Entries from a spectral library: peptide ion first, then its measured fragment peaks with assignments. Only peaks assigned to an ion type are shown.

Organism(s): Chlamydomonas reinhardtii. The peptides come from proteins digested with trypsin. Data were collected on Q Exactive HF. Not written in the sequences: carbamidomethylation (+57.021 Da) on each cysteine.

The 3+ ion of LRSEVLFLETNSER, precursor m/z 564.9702
120.081	17	F immonium
175.119	17	y1
217.082	3	int(SE)
287.139	2	y2-NH3
391.193	4	y3
486.265	10	b4
505.244	13	y4
585.337	39	b5
606.285	48	y5
698.424	93	b6
717.308	26	y6-H2O
735.326	100	y6
817.497	56	a7
845.487	97	b7
848.405	43	y7
Match probability: 0.99

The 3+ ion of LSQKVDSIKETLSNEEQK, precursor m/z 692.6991
101.071	3	Q immonium
129.102	18	y1-H2O
130.086	2	y1-NH3
147.112	4	y1
201.123	3	b2
216.097	3	int(SQ)
258.145	6	y2-NH3
275.170	6	y2
311.170	3	b3-H2O
386.202	5	y3-H2O
457.270	4	b4
647.299	14	y5
671.366	24	b6
734.330	65	y6
758.398	16	b7
760.877	14	y13++
847.415	27	y7
948.460	90	y8
1059.509	35	y9-H2O
1077.509	100	y9
1205.602	37	y10
1747.892	49	y15
Match probability: 0.99